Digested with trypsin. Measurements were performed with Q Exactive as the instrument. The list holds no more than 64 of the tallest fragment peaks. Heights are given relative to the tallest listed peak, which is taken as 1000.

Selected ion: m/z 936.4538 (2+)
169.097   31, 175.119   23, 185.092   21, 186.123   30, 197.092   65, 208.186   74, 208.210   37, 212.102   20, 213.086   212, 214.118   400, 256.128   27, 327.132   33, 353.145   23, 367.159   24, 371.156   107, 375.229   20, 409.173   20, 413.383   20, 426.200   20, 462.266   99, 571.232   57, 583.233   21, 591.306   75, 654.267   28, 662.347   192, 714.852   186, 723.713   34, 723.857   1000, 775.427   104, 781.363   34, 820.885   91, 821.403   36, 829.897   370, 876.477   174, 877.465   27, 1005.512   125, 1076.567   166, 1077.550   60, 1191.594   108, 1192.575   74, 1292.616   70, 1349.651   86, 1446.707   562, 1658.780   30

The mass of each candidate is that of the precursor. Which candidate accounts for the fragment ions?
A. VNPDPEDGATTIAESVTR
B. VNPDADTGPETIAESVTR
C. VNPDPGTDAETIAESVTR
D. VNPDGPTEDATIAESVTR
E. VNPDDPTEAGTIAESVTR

It is C, VNPDPGTDAETIAESVTR.

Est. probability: 0.99
Peak labels:
175.119: y1
185.092: PD-CO internal
186.123: a2
197.092: b2-NH3
212.102: NP internal
213.086: PD internal
214.118: b2
256.128: PGT internal
327.132: NPD internal
367.159: PDPG internal
371.156: DPGT internal
375.229: y3
409.173: b4-NH3
426.200: b4
462.266: y4
571.232: PGTDAE internal
583.233: PDPGTD internal
591.306: y5
662.347: y6
714.852: y14-H2O 2+
723.857: y14 2+
775.427: y7
781.363: y15 2+
820.885: y16-H2O 2+
829.897: y16 2+
876.477: y8
1005.512: y9
1076.567: y10
1191.594: y11
1292.616: y12
1349.651: y13
1446.707: y14
1658.780: y16